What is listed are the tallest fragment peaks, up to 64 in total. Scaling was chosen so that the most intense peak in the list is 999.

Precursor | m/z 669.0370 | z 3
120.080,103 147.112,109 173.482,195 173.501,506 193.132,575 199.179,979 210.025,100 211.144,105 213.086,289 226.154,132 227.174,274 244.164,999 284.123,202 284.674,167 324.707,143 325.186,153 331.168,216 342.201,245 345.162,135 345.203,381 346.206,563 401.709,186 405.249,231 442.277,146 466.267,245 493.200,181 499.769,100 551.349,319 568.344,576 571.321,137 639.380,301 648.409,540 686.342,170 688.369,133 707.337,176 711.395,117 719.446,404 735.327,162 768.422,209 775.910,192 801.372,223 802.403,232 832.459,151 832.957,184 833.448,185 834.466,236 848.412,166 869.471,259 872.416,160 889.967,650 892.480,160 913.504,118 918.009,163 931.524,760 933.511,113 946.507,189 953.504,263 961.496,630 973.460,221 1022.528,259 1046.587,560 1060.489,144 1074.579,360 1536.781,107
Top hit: LLDLENIQIPDAPPPIPK, carrying a sodium ion in place of a proton (+21.982 Da) at an undetermined site
Chance of being right: 90%
From protein: Engulfment and cell motility protein 1 (Elmo1, Q8BPU7); Protein's organism: Mus musculus
Peak labels: y(1)+ (147.112) | y(2)+ (244.164) | y(5)+ (551.349) | y(6)+ (648.409) | y(6)++ (324.707) | y(7)+ (719.446) | y(8)+ (834.466) | y(9)+ (931.524) | y(9)++ (466.267) | y(14)++ (775.910) | y(15)++ (832.459) | y(16)++ (889.967) | y(17)++ (946.507) | b(2)+ (227.174) | b(3)+ (342.201) | b(7)+ (833.448) | b(8)+ (961.496) | b(9)+ (1074.579) | y(2)-H2O+ (226.154) | y(9)-H2O+ (913.504) | a(2)+ (199.179) | a(9)+ (1046.587) | internal-IP (211.144) | internal-PD (213.086) | internal-PDA (284.123) | internal-PPPI (405.249) | y(15)++ isotope (832.957)

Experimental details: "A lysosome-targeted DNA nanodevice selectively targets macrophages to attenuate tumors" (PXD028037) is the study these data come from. Organism(s): Mus musculus. The proteins had been digested by trypsin. Instrument and fragmentation method: Orbitrap Fusion Lumos, HCD.